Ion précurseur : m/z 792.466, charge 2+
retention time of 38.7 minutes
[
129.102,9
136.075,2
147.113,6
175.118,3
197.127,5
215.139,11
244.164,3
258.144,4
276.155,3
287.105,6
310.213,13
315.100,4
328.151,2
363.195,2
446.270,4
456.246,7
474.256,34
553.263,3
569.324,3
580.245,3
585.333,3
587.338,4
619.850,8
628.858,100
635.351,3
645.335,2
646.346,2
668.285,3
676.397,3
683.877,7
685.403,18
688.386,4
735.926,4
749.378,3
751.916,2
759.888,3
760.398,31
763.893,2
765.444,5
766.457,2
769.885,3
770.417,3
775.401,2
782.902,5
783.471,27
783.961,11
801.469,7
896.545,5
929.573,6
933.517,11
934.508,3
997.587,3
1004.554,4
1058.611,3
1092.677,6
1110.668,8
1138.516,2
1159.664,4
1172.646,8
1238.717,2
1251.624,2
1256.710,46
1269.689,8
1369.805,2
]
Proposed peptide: LTIPTEKLTIPTEK
Probability correct: 99%
PTMs: none | Theoretical neutral mass: 1582.9182 Da | Share of listed intensity explained: 72% | Bond coverage: 12 of 13 | Precursor neutral mass: 1582.917 Da | Order not shown by the fragments: P11-T12
Peaks accounted for: y1-H2O at 129.102, y1 at 147.113, b2-H2O at 197.127, b2 at 215.139, y2-H2O at 258.144, y2 at 276.155, b3-H2O at 310.213, internal PTE at 328.151, y4-H2O at 456.246, y4 at 474.256, y5-H2O at 569.324, y5 at 587.338, y11-H2O 2+ at 619.850, y11 2+ at 628.858, y12-H2O 2+ at 676.397, y12 2+ at 685.403, y6 at 688.386, y13 2+ at 735.926, b7-H2O at 765.444, b7 at 783.471, p-NH3 2+ at 783.961, y7 at 801.469, b8 at 896.545, y8 at 929.573, b9 at 997.587, y9 at 1058.611, b10-H2O at 1092.677, b10 at 1110.668, y10 at 1159.664, y11-H2O at 1238.717, y11 at 1256.710, y12 at 1369.805

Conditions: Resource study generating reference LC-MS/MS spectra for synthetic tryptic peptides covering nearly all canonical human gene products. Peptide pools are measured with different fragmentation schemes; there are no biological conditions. Sample details: run type: standard. Fragmentation was carried out by HCD. Material: synthetic peptides.